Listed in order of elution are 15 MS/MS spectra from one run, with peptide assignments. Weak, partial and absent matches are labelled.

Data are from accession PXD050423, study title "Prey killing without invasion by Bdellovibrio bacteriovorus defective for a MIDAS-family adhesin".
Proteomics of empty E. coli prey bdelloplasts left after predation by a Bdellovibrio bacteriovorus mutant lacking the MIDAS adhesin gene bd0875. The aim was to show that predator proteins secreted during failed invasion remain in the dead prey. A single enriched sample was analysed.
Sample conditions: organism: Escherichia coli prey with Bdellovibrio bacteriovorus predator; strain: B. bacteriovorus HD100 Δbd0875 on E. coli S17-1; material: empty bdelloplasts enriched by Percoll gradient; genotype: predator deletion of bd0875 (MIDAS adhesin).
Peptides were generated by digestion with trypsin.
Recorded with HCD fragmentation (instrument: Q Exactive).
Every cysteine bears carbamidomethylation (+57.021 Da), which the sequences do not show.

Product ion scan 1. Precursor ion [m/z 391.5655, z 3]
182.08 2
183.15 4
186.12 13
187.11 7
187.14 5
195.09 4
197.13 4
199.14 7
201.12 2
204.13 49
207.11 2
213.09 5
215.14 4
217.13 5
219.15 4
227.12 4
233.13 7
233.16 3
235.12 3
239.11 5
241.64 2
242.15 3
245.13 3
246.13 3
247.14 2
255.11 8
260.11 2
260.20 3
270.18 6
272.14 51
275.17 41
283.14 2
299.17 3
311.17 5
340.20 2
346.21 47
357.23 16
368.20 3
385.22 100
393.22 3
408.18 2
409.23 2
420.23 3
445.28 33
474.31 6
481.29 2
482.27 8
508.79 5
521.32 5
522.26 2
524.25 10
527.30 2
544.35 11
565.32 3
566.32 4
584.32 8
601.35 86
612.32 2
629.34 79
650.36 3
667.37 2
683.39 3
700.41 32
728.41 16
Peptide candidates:
1. RDLPFVVAAGK (0.99)
Formula: C54H89N15O14; Share of listed intensity explained: 83%
What each peak is: 186.12 (y2-H2O); 187.11 (y2-NH3); 199.14 (internal-VV); 204.13 (y2); 217.13 (internal-PF-CO); 219.15 (internal-FV-CO); 241.64 (b4²⁺); 242.15 (internal-VAA); 245.13 (internal-PF); 247.14 (internal-FV); 255.11 (b2-NH3); 270.18 (internal-VVA); 272.14 (b2); 275.17 (y3); 299.17 (internal-VAAG); 346.21 (y4); 357.23 (a3); 368.20 (b3-NH3); 385.22 (b3); 445.28 (y5); 482.27 (b4); 508.79 (y10²⁺); 544.35 (y6); 601.35 (a5); 612.32 (b5-NH3); 629.34 (b5); 700.41 (a6); 728.41 (b6)

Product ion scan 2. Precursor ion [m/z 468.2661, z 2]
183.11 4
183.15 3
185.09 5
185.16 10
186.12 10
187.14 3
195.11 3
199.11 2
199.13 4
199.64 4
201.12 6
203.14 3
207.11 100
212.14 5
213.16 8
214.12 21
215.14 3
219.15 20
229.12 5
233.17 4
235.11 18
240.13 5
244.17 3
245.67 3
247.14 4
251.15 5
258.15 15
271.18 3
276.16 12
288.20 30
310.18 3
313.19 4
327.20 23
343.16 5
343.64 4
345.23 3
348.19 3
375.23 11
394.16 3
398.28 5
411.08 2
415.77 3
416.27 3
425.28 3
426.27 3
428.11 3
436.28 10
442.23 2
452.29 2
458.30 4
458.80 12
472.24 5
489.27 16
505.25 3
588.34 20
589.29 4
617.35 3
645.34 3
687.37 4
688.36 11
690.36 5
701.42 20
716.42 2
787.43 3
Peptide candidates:
1. SFLVNVEK (0.98)
Formula: C43H70N10O13; Share of listed intensity explained: 60%
What each peak is: 185.16 (internal-LV-CO); 186.12 (internal-VN-CO); 201.12 (internal-VE-CO); 207.11 (a2); 213.16 (internal-LV); 214.12 (internal-VN); 229.12 (internal-VE); 235.11 (b2); 258.15 (y2-H2O); 276.16 (y2); 313.19 (internal-VNV); 327.20 (internal-LVN); 343.16 (internal-NVE); 348.19 (b3); 375.23 (y3); 426.27 (internal-LVNV); 442.23 (internal-VNVE); 472.24 (y4-NH3); 489.27 (y4); 588.34 (y5); 701.42 (y6)

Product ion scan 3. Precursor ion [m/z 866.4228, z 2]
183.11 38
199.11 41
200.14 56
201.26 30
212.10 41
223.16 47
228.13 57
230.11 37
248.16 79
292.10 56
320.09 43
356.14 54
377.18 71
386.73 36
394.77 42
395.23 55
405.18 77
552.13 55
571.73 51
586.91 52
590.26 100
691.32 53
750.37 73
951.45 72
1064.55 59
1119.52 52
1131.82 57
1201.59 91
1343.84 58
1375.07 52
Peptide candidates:
1. GVSTWHLNSPEEFTK (0.90)
Formula: C78H114N20O25; Share of listed intensity explained: 25%
What each peak is: 248.16 (y2); 356.14 (internal-PEE); 395.23 (y3); 750.37 (y6); 951.45 (y8); 1201.59 (y10)

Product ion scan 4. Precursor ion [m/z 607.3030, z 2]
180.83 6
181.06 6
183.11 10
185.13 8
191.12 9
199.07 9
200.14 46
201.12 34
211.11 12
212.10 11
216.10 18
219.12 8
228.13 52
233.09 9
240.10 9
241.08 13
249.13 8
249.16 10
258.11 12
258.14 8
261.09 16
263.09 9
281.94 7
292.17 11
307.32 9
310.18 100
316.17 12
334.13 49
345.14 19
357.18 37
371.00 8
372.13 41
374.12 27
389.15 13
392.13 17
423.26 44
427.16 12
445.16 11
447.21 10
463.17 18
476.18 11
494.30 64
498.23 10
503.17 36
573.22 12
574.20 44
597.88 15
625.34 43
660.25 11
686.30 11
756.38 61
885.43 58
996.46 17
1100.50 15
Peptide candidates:
1. ISQEMMALYK (0.99)
Formula: C53H88N12O16S2; Share of listed intensity explained: 54%
What each peak is: 183.11 (b2-H2O); 201.12 (b2); 310.18 (y2); 316.17 (internal-MAL); 334.13 (internal-MMA); 345.14 (internal-SQE); 374.12 (internal-EMM-H2O); 389.15 (internal-QEM); 392.13 (internal-EMM); 423.26 (y3); 447.21 (internal-MMAL); 463.17 (internal-EMMA); 476.18 (internal-SQEM); 494.30 (y4); 498.23 (y8-H2O²⁺); 625.34 (y5); 756.38 (y6); 885.43 (y7); 996.46 (y8-NH3); 1100.50 (y9)

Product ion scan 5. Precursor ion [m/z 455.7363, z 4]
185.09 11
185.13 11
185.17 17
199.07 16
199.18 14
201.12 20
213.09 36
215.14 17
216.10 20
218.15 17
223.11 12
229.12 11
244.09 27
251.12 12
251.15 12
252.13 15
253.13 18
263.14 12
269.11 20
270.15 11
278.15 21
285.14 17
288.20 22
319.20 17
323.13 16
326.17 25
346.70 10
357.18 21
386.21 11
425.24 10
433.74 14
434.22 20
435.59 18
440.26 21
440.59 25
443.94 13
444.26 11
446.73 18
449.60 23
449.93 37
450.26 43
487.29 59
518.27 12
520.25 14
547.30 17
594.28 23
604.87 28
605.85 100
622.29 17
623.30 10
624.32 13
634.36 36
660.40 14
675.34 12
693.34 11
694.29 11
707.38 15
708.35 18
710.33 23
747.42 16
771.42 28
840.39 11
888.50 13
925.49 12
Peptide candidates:
1. NELPDLVMHHFPATAK (0.99)
Formula: C82H126N22O23S; Share of listed intensity explained: 27%
What each peak is: 201.12 (y2-NH3); 216.10 (a2); 218.15 (y2); 244.09 (b2); 252.13 (internal-PAT-H2O); 270.15 (internal-PAT); 319.20 (y3); 326.17 (internal-LPD); 357.18 (b3); 386.21 (y7²⁺); 425.24 (internal-PDLV); 487.29 (y5); 634.36 (y6); 675.34 (y12-NH3²⁺); 693.34 (internal-PDLVMH); 771.42 (y7)

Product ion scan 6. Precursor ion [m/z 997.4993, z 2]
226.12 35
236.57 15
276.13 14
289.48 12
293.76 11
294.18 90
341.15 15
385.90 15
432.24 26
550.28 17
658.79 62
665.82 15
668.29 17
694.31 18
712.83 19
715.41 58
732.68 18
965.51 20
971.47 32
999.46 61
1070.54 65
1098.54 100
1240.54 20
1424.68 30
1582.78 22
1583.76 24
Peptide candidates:
1. FQRPYGSYVM[Oxidation]ENVLFK (0.90)
Formula: C93H136N22O25S; Share of listed intensity explained: 43%
What each peak is: 276.13 (b2); 294.18 (y2); 432.24 (b3); 999.46 (b8); 1070.54 (a9); 1098.54 (b9)

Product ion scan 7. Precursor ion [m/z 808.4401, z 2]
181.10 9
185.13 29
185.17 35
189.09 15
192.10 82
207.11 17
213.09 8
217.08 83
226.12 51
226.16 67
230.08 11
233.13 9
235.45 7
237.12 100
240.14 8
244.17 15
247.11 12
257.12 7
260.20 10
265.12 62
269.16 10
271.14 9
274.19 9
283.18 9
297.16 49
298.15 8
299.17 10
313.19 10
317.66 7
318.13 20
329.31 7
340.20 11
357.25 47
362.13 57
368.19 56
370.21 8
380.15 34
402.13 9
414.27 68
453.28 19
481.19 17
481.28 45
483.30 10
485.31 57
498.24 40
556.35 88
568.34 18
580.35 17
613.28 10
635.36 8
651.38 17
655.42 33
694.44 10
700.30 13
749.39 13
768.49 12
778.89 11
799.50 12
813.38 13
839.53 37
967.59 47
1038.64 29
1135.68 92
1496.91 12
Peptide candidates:
1. YTDTPAGAALVAAGPKL (0.99)
Formula: C73H118N18O23; Share of listed intensity explained: 72%
What each peak is: 185.13 (internal-AL); 189.09 (internal-TD-CO); 217.08 (internal-TD); 226.12 (internal-PAG); 226.16 (internal-PK); 237.12 (a2); 247.11 (b2-H2O); 260.20 (y2); 265.12 (b2); 271.14 (internal-AGAA); 283.18 (internal-GPK); 297.16 (internal-PAGA); 299.17 (internal-VAAG); 313.19 (internal-GAAL); 318.13 (internal-TDT); 357.25 (y3); 362.13 (b3-H2O); 368.19 (internal-PAGAA); 380.15 (b3); 414.27 (y4); 481.19 (b4); 481.28 (internal-PAGAAL); 485.31 (y5); 556.35 (y6); 568.34 (y13²⁺); 655.42 (y7); 768.49 (y8); 839.53 (y9); 967.59 (y11); 1038.64 (y12); 1135.68 (y13)

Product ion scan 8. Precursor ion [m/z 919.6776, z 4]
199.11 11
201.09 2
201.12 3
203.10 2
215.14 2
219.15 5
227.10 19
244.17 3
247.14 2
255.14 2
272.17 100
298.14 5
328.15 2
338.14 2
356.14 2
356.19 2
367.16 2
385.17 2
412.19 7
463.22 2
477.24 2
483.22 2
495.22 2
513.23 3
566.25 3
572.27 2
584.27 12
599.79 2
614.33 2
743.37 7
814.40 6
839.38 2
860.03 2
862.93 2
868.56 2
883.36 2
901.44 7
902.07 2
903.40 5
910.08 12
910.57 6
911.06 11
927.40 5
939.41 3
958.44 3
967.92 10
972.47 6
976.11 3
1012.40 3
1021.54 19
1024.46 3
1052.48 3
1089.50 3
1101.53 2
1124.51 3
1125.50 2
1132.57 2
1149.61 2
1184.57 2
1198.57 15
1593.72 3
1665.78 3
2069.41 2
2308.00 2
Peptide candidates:
1. TPEGQAPEEIIM[Oxidation]DQHEEIEAVEPDASAEQVDPR (0.85)
2. TPEGQAPEEIIMDQHEEIEAVEP[Oxidation]DASAEQVDPR (0.05)
Formula: C153H239N41O62S; Share of listed intensity explained: 58%
What each peak is (first sequence): 199.11 (b2); 201.09 (internal-EA); 227.10 (internal-PE); 255.14 (y2-NH3); 272.17 (y2); 298.14 (internal-APE); 328.15 (b3); 338.14 (internal-PEE-H2O); 356.14 (internal-PEE); 367.16 (b4-H2O); 385.17 (b4); 412.19 (internal-PEGQ); 483.22 (internal-PEGQA); 495.22 (b5-H2O); 513.23 (b5); 566.25 (b6-H2O); 584.27 (b6); 614.33 (y5); 743.37 (y6); 814.40 (y7); 901.44 (y8); 939.41 (b9); 972.47 (y9); 1052.48 (b10); 1184.57 (y11); 1665.78 (y30-H2O²⁺)

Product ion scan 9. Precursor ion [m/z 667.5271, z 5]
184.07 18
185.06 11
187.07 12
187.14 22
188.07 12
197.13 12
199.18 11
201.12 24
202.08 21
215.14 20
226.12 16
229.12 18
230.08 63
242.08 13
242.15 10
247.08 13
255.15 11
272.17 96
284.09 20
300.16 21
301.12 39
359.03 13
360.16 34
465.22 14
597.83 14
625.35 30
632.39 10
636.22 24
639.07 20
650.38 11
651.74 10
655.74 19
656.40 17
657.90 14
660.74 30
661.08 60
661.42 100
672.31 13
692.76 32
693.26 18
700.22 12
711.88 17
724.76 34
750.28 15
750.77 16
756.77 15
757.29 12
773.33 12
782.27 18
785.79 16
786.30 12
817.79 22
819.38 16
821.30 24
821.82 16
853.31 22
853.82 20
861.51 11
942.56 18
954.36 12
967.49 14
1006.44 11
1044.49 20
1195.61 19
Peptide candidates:
1. VKPIRDEDGLAIDFEIEGEYPQFGNNDPR (0.60)
What each peak is: 255.15 (y2-NH3); 272.17 (y2); 465.22 (y8-H2O²⁺); 597.83 (b11²⁺); 672.31 (y6); 711.88 (b13²⁺); 819.38 (y7); 1044.49 (y9)

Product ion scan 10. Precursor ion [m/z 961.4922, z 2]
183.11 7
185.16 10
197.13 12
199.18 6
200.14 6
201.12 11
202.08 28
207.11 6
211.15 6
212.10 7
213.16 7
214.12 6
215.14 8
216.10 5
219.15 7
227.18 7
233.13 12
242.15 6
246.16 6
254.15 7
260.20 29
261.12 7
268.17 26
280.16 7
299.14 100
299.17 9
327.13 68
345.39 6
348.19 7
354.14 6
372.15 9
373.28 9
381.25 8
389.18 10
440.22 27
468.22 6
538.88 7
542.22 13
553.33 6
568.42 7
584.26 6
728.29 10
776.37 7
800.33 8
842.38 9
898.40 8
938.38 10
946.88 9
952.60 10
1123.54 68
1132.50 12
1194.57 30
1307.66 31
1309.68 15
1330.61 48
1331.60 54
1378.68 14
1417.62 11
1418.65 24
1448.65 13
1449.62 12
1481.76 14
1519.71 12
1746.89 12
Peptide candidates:
1. LSM[Oxidation]PVALAPVGLCGMYAR (0.90)
Formula: C84H140N22O23S3; Share of listed intensity explained: 17%
What each peak is: 183.11 (b2-H2O); 201.12 (b2); 246.16 (y2); 1123.54 (y10); 1194.57 (y11); 1307.66 (y12); 1378.68 (y13)

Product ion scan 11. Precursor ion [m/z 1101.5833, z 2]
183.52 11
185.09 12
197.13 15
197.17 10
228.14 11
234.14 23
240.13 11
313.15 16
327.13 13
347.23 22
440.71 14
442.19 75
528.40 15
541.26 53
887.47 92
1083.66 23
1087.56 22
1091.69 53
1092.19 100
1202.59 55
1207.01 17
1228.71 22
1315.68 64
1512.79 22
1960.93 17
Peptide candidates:
1. KINMMEQVLDIPSQEVISK (0.90)
Formula: C95H164N24O31S2; Share of listed intensity explained: 56%
What each peak is: 234.14 (y2); 313.15 (internal-PSQ); 347.23 (y3); 442.19 (internal-PSQE); 541.26 (internal-PSQEV); 887.47 (y8); 1087.56 (b9); 1202.59 (b10); 1315.68 (b11); 1960.93 (y17)

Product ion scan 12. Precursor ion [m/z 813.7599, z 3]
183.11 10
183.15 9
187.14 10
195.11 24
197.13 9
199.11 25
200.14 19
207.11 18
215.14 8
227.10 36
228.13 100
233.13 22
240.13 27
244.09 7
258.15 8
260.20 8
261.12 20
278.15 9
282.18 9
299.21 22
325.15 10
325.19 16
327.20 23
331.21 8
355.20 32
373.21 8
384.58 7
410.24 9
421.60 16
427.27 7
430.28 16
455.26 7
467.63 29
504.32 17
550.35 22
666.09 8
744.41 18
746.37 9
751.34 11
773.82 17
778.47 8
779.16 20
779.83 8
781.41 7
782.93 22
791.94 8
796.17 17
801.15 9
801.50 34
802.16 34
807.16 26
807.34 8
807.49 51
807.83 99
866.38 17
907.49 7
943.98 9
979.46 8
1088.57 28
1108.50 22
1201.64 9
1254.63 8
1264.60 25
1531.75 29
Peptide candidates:
1. GGLVQVPEKPGLGVEIDMDQVMK (0.90)
Formula: C106H179N27O34S2; Share of listed intensity explained: 29%
What each peak is: 200.14 (a3); 228.13 (b3); 261.12 (y2-NH3); 278.15 (y2); 299.21 (a4); 325.19 (internal-QVP); 327.20 (b4); 355.20 (internal-PEK); 455.26 (b5); 866.38 (y7); 979.46 (y8); 1108.50 (y9); 1264.60 (y11); 1531.75 (y14)

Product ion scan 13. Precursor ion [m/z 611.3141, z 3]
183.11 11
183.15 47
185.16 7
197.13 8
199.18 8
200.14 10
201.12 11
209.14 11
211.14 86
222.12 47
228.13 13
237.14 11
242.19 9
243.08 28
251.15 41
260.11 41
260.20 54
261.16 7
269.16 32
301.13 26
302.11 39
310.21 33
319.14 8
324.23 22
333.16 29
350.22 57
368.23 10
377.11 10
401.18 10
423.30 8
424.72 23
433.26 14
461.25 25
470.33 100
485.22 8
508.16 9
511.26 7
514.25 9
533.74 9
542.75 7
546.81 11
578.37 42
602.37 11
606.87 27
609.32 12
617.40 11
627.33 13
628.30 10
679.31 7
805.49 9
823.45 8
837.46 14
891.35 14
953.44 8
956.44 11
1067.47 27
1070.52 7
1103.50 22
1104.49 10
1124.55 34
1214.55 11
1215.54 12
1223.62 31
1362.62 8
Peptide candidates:
1. MQVLHVCSEMFPLLK (0.99)
Formula: C82H134N20O21S3; Share of listed intensity explained: 37%
What each peak is: 242.19 (y2-H2O); 243.08 (b2-NH3); 260.11 (b2); 260.20 (y2); 324.23 (internal-PLL); 350.22 (internal-VLH); 377.11 (internal-CSE); 470.33 (y4); 508.16 (internal-CSEM); 533.74 (b9-H2O²⁺); 542.75 (b9²⁺); 609.32 (b5); 617.40 (y5); 1067.47 (b9-NH3); 1124.55 (y9); 1215.54 (b10); 1223.62 (y10); 1362.62 (b11)

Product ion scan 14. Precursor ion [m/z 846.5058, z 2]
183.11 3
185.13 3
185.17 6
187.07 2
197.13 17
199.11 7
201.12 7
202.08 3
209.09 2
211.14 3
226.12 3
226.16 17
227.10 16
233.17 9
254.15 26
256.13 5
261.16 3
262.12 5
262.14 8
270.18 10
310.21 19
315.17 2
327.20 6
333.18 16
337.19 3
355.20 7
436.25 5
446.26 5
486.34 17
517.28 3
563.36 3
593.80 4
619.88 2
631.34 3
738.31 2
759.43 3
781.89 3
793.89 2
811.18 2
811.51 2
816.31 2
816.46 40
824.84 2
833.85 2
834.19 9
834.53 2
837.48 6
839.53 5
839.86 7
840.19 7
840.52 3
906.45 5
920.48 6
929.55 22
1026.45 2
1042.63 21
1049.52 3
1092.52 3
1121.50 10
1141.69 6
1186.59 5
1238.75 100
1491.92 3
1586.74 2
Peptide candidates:
1. VTPGVPVLIGGTDVVLR (0.99)
Formula: C77H134N20O22; Share of listed intensity explained: 61%
What each peak is: 183.11 (b2-H2O); 197.13 (internal-VP); 199.11 (internal-TP); 201.12 (b2); 254.15 (internal-PGV); 256.13 (internal-TPG); 270.18 (a3); 310.21 (internal-PVL); 327.20 (a4); 337.19 (b4-H2O); 355.20 (b4); 436.25 (b5-H2O); 486.34 (y4); 563.36 (internal-PGVPVL); 619.88 (y12²⁺); 759.43 (y7); 816.46 (y8); 929.55 (y9); 1042.63 (y10); 1141.69 (y11); 1238.75 (y12)

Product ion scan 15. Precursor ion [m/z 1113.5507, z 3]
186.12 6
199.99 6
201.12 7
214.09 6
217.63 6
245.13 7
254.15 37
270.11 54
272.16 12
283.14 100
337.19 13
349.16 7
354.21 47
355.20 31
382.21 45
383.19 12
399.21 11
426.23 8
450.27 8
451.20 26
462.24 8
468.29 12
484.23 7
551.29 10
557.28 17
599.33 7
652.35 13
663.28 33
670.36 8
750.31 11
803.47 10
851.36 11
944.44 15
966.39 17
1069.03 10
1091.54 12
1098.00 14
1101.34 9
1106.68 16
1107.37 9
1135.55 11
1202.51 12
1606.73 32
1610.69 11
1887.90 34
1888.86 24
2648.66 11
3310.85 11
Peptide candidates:
1. GTLMATLPANVPGDIPAIGFISHVDTSPDCSGK (0.90)
Formula: C145H232N38O48S2; Share of listed intensity explained: 59%
What each peak is: 186.12 (y2-H2O); 254.15 (b3-H2O); 270.11 (internal-PGD); 272.16 (b3); 283.14 (internal-PAN); 382.21 (internal-PANV); 383.19 (internal-PGDI); 451.20 (y4); 551.29 (internal-PGDIPA); 557.28 (b6-H2O); 663.28 (y6); 670.36 (b7-H2O); 750.31 (y7); 851.36 (y8); 944.44 (y18²⁺); 966.39 (y9); 1135.55 (y22²⁺); 1202.51 (y11); 1606.73 (y15); 1887.90 (y18)